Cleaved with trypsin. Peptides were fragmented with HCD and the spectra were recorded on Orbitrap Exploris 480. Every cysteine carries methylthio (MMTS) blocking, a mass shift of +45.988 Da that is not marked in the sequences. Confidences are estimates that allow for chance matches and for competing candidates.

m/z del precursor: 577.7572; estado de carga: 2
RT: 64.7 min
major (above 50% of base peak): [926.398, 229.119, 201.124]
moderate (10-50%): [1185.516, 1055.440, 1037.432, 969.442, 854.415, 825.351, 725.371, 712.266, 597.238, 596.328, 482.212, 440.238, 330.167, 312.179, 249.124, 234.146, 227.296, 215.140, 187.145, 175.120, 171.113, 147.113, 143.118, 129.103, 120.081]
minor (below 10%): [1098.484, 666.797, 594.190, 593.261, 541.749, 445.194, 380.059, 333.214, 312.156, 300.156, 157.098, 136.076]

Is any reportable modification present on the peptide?
No modifications to list.

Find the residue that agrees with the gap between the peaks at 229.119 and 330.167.
Taking the difference yields 101.048, in agreement with threonine (T), residue mass 101.048.

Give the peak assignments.
147.11 → y1 +K
234.15 → y2 +S
333.21 → y3 +V
482.21 → y4 +C
597.24 → y5 +D
712.27 → y6 +D
825.35 → y7 +L
926.40 → y8 +T
1055.44 → y9 +E
229.12 → b2 +VE
330.17 → b3 +T
129.10 → y1-18
1037.43 → y9-18
312.16 → b3-18
201.12 → a2
187.15 → internal TL-28
215.14 → internal TL
380.06 → internal DDC
445.19 → internal TLDD

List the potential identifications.
#1 VETLDDCVSK - 99%

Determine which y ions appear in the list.
y1, y2, y3, y4, y5, y6, y7, y8 and y9.

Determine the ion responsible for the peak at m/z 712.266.
For m/z 712.266, the assignment is y6: the last 6 residues (DDCVSK), charge 1+.